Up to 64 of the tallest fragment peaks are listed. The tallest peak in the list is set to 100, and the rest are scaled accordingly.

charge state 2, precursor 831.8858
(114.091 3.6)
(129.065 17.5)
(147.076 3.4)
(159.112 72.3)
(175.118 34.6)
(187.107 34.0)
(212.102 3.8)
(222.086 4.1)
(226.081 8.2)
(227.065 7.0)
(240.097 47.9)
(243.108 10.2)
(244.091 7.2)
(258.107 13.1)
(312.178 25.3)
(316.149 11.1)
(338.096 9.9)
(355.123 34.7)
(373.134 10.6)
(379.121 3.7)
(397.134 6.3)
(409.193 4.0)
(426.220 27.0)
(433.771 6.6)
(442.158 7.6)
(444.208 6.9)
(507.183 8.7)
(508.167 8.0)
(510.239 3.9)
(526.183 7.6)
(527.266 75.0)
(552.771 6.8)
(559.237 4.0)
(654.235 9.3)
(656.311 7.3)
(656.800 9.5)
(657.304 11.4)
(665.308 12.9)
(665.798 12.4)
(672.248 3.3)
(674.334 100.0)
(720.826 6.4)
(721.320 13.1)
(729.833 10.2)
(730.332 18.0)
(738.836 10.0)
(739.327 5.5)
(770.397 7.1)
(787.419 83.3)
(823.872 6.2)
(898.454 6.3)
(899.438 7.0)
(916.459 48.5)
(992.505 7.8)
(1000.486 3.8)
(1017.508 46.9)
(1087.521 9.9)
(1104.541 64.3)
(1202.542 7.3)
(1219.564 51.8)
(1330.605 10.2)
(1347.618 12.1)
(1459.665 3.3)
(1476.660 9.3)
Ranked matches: {"SVEQDSTELFTNHR": "99%"}
Modifications: none; Formula: C69H107N21O27; Calculated mass: 1661.7645 Da; Mass error: -4.5 ppm; Cleavages seen: 12 of 13; Stretches of unproven order: S1-V2
Fragment assignments:
(114.091 3.6) ?
(129.065 17.5) ?
(147.076 3.4) ?
(159.112 72.3) a2
(175.118 34.6) y1
(187.107 34.0) b2
(212.102 3.8) ?
(222.086 4.1) ?
(226.081 8.2) ?
(227.065 7.0) ?
(240.097 47.9) int. EQ-H2O
(243.108 10.2) ?
(244.091 7.2) int. QD
(258.107 13.1) int. EQ
(312.178 25.3) y2
(316.149 11.1) b3
(338.096 9.9) ?
(355.123 34.7) int. EQD-H2O
(373.134 10.6) int. EQD
(379.121 3.7) ?
(397.134 6.3) ?
(409.193 4.0) y3-NH3
(426.220 27.0) y3
(433.771 6.6) ?
(442.158 7.6) ?
(444.208 6.9) b4
(507.183 8.7) ?
(508.167 8.0) ?
(510.239 3.9) y4-NH3
(526.183 7.6) ?
(527.266 75.0) y4
(552.771 6.8) y9^2+
(559.237 4.0) b5
(654.235 9.3) ?
(656.311 7.3) ?
(656.800 9.5) ?
(657.304 11.4) y5-NH3
(665.308 12.9) y11-H2O^2+
(665.798 12.4) y11-NH3^2+
(672.248 3.3) ?
(674.334 100.0) y5
(720.826 6.4) ?
(721.320 13.1) ?
(729.833 10.2) y12-H2O^2+
(730.332 18.0) y12-H2O^2+ M+1
(738.836 10.0) y12^2+
(739.327 5.5) ?
(770.397 7.1) y6-NH3
(787.419 83.3) y6
(823.872 6.2) ?
(898.454 6.3) y7-H2O
(899.438 7.0) y7-NH3
(916.459 48.5) y7
(992.505 7.8) ?
(1000.486 3.8) y8-NH3
(1017.508 46.9) y8
(1087.521 9.9) y9-NH3
(1104.541 64.3) y9
(1202.542 7.3) y10-NH3
(1219.564 51.8) y10
(1330.605 10.2) y11-NH3
(1347.618 12.1) y11
(1459.665 3.3) ?
(1476.660 9.3) y12

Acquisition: The sample material stems from Homo sapiens. Proteins were cut into peptides with trypsin. The technique used to fragment the peptides was HCD.